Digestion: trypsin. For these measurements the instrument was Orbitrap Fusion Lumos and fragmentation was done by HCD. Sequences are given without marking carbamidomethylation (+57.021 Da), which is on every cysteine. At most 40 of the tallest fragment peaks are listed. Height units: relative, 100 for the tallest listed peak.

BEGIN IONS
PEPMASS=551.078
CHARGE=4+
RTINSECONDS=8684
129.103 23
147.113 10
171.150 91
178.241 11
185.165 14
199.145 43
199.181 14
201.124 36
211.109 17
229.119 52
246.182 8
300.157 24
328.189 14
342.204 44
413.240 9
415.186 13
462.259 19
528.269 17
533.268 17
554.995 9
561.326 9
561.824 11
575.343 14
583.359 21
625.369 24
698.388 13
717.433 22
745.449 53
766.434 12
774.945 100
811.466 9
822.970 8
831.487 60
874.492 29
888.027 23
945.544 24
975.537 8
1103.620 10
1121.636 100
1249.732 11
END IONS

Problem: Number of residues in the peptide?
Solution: Length: 20 residues.

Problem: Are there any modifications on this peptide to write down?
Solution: Negative.

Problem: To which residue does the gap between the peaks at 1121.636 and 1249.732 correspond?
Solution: The gap equals 128.096 and corresponds to lysine (K), which has a residue mass of 128.095.

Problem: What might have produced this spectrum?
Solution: VVLDLIDAIKPNVIDHSLVK (very high, 99%)

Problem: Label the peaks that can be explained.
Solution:
129.10: y1-H2O
147.11: y1
171.15: a2
199.15: b2
201.12: internal-SL
229.12: internal-LD
246.18: y2
300.16: internal-IDA
328.19: internal-VLD
342.20: internal-LDL
413.24: internal-LIDA
561.33: y10(2+)
561.82: y10(2+) iso1
583.36: y5
625.37: y11(2+)
698.39: y6
717.43: y13(2+)
766.43: y14-NH3(2+)
774.95: y14(2+)
811.47: y7
822.97: y15-NH3(2+)
831.49: y15(2+)
888.03: y16(2+)
945.54: y17(2+)
1103.62: y10-H2O
1121.64: y10
1249.73: y11

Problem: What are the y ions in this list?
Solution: y1, y2, y5, y6, y7, y10, y11, y13, y14, y15, y16 and y17.

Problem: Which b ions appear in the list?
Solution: b2.

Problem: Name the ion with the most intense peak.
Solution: m/z 1121.636: y10, the last 10 residues (PNVIDHSLVK), charge 1+.